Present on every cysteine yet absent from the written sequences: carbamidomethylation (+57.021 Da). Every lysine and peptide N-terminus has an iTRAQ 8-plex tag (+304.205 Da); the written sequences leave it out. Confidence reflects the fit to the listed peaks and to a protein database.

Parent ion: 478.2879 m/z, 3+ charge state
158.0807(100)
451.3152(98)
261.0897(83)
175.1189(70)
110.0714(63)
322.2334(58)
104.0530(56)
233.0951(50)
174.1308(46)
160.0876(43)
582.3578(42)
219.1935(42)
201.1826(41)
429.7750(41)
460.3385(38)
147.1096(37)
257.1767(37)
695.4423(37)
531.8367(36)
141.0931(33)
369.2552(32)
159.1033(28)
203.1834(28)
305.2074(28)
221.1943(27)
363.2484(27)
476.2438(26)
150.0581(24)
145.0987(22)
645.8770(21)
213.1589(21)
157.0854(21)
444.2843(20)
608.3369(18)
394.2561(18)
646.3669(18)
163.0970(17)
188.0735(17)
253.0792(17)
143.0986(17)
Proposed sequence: RIVNAVVSDR
Probability correct: 65%
Measured neutral mass: 1431.842 Da
Fragment ions: 175.1189: y1, 394.2561: b4^2, 429.7750: b5^2, 476.2438: y4

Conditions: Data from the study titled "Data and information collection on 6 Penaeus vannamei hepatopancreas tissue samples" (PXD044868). The sample was prepared from Penaeus vannamei. Sample details: material: hepatopancreas; treatment: white spot syndrome virus infection; time: 12 h post infection. Protease: trypsin. The peptides were measured on Q Exactive HF.